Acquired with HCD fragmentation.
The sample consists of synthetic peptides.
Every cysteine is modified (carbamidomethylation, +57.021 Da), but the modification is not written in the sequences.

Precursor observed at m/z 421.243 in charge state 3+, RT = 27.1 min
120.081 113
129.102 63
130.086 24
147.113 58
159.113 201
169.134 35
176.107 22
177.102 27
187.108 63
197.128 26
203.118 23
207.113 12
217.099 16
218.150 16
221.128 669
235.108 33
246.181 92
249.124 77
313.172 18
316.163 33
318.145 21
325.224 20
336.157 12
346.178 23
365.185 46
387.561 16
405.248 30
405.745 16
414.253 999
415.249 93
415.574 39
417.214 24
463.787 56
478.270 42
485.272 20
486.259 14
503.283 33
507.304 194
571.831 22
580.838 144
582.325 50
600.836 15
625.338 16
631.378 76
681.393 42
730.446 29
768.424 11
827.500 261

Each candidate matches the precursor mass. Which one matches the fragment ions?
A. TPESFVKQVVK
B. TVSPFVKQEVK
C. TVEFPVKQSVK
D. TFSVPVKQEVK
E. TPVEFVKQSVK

Option: D; peptide: TFSVPVKQEVK. Counting the matched b and y ions gives 3 for A, 6 for B, 3 for C, 12 for D and 3 for E.

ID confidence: confident, 99%
Fragment assignments:
147.113,y1
246.181,y2
503.283,y4
631.378,y5
730.446,y6
827.500,y7
414.253,y7++
463.787,y8++
507.304,y9++
580.838,y10++
387.561,y10+++
249.124,b2
336.157,b3
129.102,y1-H2O
130.086,y1-NH3
485.272,y4-H2O
486.259,y4-NH3
405.248,y7-H2O++
405.745,y7-NH3++
571.831,y10-H2O++
318.145,b3-H2O
417.214,b4-H2O
221.128,a2
159.113,int. SV-CO
169.134,int. VP-CO
187.108,int. SV
197.128,int. VP
207.113,int. FS-CO
217.099,int. FS-H2O
235.108,int. FS
325.224,int. PVK
582.325,int. PVKQE
681.393,int. PVKQEV
120.081,imm. F